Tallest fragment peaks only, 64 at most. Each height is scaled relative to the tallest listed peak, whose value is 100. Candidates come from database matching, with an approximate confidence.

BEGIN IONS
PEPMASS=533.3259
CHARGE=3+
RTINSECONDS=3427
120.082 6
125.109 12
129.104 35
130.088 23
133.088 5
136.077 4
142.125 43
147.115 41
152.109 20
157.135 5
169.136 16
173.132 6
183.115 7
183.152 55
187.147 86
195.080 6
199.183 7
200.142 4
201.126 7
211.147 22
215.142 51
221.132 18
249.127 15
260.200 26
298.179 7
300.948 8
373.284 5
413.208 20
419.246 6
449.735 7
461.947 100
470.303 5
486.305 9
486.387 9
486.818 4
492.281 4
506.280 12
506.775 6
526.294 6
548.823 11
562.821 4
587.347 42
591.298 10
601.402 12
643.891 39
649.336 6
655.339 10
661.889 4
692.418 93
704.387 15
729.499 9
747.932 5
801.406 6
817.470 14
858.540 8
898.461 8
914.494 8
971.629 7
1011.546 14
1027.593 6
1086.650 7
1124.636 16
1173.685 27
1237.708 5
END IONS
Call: LTPLSDLEKDIIIK [99%]
Molecular formula: C73H128N16O23; Theoretical neutral mass: 1596.9338 Da; Precursor error: +13.8 ppm; Matched intensity: 68%; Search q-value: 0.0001; Measured neutral mass: 1596.956 Da
Fragment ions:
* 129.104 = y1-H2O+
* 130.088 = y1-NH3+
* 147.115 = y1+
* 173.132 = internal LS-CO
* 183.115 = internal LS-H2O
* 183.152 = internal PL-CO
* 187.147 = y3++
* 201.126 = internal LS
* 211.147 = internal PL
* 215.142 = b2+
* 260.200 = y2+
* 298.179 = internal PLS
* 373.284 = y3+
* 413.208 = internal PLSD
* 461.947 = y12+++
* 470.303 = internal KDII
* 526.294 = internal PLSDL
* 587.347 = y10++
* 601.402 = y5+
* 643.891 = y11++
* 655.339 = internal PLSDLE
* 692.418 = y12++
* 729.499 = y6+
* 858.540 = y7+
* 971.629 = y8+
* 1086.650 = y9+
* 1173.685 = y10+

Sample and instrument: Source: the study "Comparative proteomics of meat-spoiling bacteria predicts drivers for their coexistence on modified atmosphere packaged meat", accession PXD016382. Conditions of this sample: material: bacterial cells; medium: meat simulation medium; time: exponential growth phase. The digestion used trypsin. The peptide ions were fragmented by HCD; the mass spectrometer was Q Exactive HF-X.